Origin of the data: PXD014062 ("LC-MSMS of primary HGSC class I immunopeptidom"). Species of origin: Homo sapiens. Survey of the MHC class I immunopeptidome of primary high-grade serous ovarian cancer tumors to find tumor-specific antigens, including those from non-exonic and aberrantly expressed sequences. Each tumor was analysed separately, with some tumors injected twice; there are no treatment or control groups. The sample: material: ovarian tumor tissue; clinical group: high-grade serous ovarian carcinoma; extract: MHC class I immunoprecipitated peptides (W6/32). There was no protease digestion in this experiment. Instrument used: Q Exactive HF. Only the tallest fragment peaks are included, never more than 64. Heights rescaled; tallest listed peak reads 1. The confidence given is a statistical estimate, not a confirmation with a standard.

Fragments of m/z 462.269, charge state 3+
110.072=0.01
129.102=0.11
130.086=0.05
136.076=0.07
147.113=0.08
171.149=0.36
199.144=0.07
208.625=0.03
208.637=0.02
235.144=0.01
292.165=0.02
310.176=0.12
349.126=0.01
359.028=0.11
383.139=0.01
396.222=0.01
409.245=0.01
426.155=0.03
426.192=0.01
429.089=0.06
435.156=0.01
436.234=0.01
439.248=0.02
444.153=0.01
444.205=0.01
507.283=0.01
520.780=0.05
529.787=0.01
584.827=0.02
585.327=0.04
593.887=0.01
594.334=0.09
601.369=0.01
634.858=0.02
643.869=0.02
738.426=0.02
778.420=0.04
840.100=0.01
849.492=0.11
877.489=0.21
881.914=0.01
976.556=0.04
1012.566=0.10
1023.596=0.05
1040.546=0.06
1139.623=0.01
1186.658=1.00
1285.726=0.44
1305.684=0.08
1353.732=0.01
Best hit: VVYARSKTAVYK (99%)
Modifications: none | Formula: C64H105N17O17 | Explained intensity: 66% | Bonds covered: 6 of 11 | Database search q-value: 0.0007 | Source protein: Caveolae-associated protein 1 (CAVIN1, Q6NZI2) | Protein positions: 306-317 | Observed mass: 1383.785 Da | Residues whose order the peaks leave open: A4-A9
Ion assignments:
| m/z | ion |
|---|---|
| 1186.66 | y10 |
| 1285.73 | y11 |
| 171.15 | a2 |
| 310.18 | y2 |
| 129.10 | y1-H2O |
| 147.11 | y1 |
| 199.14 | b2 |
| 136.08 | imm. Y |
| 1023.60 | y9 |
| 130.09 | y1-NH3 |
| 976.56 | b9 |
| 634.86 | y11-NH3^2 |
| 584.83 | y10-H2O^2 |
| 292.17 | y2-H2O |
| 409.25 | y3 |
| 396.22 | y10^3 |